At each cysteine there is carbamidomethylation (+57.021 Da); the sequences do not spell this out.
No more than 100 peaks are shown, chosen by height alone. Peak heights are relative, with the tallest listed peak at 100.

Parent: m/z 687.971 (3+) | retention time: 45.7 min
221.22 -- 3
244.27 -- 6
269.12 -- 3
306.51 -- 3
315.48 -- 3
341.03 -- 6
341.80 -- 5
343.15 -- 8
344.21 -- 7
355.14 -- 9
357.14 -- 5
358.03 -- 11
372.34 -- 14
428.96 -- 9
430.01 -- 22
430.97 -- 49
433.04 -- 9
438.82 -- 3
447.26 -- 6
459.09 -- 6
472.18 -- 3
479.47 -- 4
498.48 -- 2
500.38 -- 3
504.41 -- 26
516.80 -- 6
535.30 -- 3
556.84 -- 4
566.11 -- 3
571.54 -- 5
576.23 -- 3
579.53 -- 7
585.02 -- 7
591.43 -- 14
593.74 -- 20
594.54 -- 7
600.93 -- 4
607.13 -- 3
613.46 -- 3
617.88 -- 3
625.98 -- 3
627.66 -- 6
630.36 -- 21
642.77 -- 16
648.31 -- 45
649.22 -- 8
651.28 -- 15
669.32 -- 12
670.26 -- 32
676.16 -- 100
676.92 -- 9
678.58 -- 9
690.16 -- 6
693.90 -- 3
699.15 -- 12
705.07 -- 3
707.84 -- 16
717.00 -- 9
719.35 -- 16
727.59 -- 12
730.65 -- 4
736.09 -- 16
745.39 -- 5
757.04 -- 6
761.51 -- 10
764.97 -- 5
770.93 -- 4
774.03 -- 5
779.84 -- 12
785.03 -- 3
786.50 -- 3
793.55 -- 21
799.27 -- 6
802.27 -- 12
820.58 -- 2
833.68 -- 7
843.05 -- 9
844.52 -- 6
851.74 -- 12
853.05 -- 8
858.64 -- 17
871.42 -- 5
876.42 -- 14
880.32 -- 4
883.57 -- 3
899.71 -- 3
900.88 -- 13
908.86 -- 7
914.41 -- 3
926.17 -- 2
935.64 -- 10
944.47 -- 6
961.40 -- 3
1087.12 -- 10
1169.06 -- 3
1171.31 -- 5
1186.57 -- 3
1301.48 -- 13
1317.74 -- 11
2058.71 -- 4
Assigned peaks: {"447.26": "y5", "504.41": "y6", "591.43": "y7", "648.31": "y8", "761.51": "y9", "876.42": "y10", "438.82": "y10++", "516.80": "y12++", "1317.74": "y16", "717.00": "y17++", "774.03": "y18++", "853.05": "y20++", "244.27": "b2", "358.03": "b3", "459.09": "b4", "745.39": "b7", "802.27": "b8", "1186.57": "b13", "1301.48": "b14", "651.28": "b14++", "779.84": "b17++", "851.74": "b19++", "880.32": "b20++", "908.86": "b21++", "944.47": "b22++", "343.15": "y4-NH3", "793.55": "y19-H2O++", "535.30": "b12-H2O++", "699.15": "b15-H2O++", "727.59": "b16-H2O++", "770.93": "b17-H2O++", "843.05": "b19-H2O++", "871.42": "b20-H2O++", "935.64": "b22-H2O++", "630.36": "b6 or y8-H2O", "707.84": "b15++ or y17-H2O++", "649.22": "y8 isotope"}
Possible sequences:
- GWNTGNN(+0.98)GGGNGVDLGSGSGGAR | 85%
- GWNTGNNGGGN(+0.98)GVDLGSGSGGAR | 10%
Modified residues: deamidation on N7
Calculated mass: 2060.8896 Da
Intensity explained: 41%
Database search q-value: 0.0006
Taxon: Nephila pilipes

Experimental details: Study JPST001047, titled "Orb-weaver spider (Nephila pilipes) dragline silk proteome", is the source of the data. The sample was prepared from Nephila pilipes. Conditions of this sample: material: dragline silk. Digestion enzyme: trypsin. Acquired on LTQ Orbitrap. Low-resolution MS/MS; allow 0.5 m/z on fragment masses.